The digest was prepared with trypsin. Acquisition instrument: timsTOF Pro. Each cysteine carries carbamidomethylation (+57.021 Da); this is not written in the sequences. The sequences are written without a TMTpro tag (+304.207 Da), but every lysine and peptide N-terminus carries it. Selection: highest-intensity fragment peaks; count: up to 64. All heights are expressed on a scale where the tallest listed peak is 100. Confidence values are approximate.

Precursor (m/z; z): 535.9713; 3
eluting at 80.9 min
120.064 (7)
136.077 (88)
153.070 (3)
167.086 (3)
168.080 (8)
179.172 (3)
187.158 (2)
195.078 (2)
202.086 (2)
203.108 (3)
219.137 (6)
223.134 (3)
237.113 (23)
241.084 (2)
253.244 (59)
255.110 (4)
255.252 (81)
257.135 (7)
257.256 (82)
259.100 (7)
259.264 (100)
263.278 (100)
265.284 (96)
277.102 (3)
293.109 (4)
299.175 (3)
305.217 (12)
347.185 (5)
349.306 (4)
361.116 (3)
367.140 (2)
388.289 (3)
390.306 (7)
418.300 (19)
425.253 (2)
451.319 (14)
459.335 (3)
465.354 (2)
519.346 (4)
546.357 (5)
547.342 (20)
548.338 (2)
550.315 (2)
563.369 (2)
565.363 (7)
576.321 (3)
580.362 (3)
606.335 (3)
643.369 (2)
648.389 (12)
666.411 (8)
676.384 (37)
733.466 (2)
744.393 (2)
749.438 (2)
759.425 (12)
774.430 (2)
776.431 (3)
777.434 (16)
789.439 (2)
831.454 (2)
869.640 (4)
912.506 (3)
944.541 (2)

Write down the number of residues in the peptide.
8 residues in total.

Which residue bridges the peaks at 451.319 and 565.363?
Spacing 114.044 -> asparagine (N), residue mass 114.043.

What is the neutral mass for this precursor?
By the relation M = (m/z − 1.00728) × 3, M is 1604.892 Da.

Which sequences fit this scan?
LEETYTNK
Chance of being right: 0.99

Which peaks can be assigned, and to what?
136.077 imm(Y); 676.384 b3; 547.342 b2; 418.300 b1; 777.434 b4; 451.319 y1; 648.389 a3; 759.425 b4-H2O; 305.217 whole tag; 666.411 y3; 390.306 a1; 565.363 y2; 519.346 a2; 912.506 y5-H2O; 749.438 a4; 548.338 y2-NH3

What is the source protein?
Hydroxymethylglutaryl-CoA synthase (Hmgcs2, G3HP76), residues 343 to 350; number of other genes with the same peptide: 1.

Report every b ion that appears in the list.
b1, b2, b3 and b4.

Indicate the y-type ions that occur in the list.
y1, y2 and y3.

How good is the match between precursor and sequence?
The calculated value is m/z 535.9708, and the resulting error is +0.9 ppm.